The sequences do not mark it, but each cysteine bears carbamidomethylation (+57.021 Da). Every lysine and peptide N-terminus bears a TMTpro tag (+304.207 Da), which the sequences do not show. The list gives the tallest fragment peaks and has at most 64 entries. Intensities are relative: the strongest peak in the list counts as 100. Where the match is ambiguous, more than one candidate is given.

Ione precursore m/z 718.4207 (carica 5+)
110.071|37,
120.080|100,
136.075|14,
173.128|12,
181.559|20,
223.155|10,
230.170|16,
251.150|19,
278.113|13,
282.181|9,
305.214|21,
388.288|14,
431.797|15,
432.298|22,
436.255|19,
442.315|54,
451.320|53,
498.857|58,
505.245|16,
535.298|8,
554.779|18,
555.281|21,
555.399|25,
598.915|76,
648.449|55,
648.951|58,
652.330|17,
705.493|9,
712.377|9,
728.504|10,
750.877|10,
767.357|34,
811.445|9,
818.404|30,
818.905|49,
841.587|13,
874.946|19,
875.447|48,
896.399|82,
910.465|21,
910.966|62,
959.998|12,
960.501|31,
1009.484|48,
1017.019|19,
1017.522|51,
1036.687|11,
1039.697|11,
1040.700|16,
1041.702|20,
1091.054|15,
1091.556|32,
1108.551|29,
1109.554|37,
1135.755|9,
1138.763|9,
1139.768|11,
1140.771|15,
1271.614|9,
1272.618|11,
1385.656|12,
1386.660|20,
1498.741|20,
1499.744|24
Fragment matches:
451.32: y1
442.32: y2^2
498.86: y3^2
555.40: y4^2
598.92: y5^2
648.45: y6^2
436.26: b1
652.33: b3
767.36: b4
896.40: b5
1009.48: b6
1108.55: b7
1271.61: b8
1385.66: b9
1498.74: b10
818.40: b11^2
874.95: b12^2
910.47: b13^2
960.00: b14^2
1017.02: b15^2
223.16: internal IH-CO
251.15: internal IH
278.11: internal YN
110.07: imm(H)
120.08: imm(F)
136.08: imm(Y)
305.21: cleaved tag
648.95: y6^2 isotope
818.91: b11^2 isotope
1109.55: b7 isotope
1272.62: b8 isotope
1499.74: b10 isotope
Interpretation: MTDDELVYNIHLAVNFLVSLLKK (99%)
Mods: only the fixed ones
Elemental formula: C147[13C]21H274N32[15N]6O44S
Calculated monoisotopic mass: 3587.0618 Da
Explained intensity: 65%
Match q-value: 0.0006
Species: Homo sapiens
Observed mass: 3587.067 Da

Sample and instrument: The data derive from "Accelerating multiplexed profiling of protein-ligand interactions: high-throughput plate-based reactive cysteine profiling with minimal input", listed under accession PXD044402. Origin (species): Homo sapiens. Sample details: strain: HEK293T; material: cell lysate; extract: DBIA-labelled cysteine peptides, streptavidin enrichment. Peptides were produced with trypsin as the protease. The mass spectrometer used was Orbitrap Eclipse, with HCD as the fragmentation method.